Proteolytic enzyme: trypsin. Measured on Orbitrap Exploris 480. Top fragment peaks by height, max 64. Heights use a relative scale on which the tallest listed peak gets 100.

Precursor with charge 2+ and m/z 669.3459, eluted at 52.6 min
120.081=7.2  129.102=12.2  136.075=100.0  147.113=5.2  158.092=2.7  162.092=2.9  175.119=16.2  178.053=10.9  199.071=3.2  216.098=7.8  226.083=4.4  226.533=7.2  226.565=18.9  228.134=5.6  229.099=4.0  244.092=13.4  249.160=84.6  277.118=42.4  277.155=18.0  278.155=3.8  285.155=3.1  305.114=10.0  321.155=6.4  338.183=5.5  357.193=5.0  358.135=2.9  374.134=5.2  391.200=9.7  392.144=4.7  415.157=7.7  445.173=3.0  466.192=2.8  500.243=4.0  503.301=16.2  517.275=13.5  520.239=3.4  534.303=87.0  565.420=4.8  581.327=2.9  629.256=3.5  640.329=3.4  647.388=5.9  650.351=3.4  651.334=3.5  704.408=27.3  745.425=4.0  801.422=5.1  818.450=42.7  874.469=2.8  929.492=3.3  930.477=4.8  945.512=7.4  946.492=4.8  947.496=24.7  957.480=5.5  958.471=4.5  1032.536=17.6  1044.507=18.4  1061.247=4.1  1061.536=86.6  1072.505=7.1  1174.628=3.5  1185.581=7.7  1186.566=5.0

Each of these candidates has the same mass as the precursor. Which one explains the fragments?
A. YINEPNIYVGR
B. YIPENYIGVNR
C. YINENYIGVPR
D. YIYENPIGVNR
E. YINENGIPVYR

Candidate E, YINENGIPVYR. Ion matches (b and y): 8 for A, 4 for B, 9 for C, 4 for D and 12 for E.

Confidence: very high, 99%
Interpreted peaks:
y1 +R	175.12
y2 +Y	338.18
y4 +PV	534.30
y5 +I	647.39
y6 +G	704.41
y7 +N	818.45
y8 +E	947.50
y9 +N	1061.54
y10 +I	1174.63
b2 +YI	277.16
b3 +N	391.20
b4 +E	520.24
y1-17	158.09
y2-17	321.16
y4-17	517.28
y7-17	801.42
y8-18	929.49
y8-17	930.48
y9-17	1044.51
a2	249.16
int NE-28	216.10
int NE-18	226.08
int IN	228.13
int NE	244.09
int NGI	285.16
int NEN	358.14
int NENG	415.16
Y immonium	136.08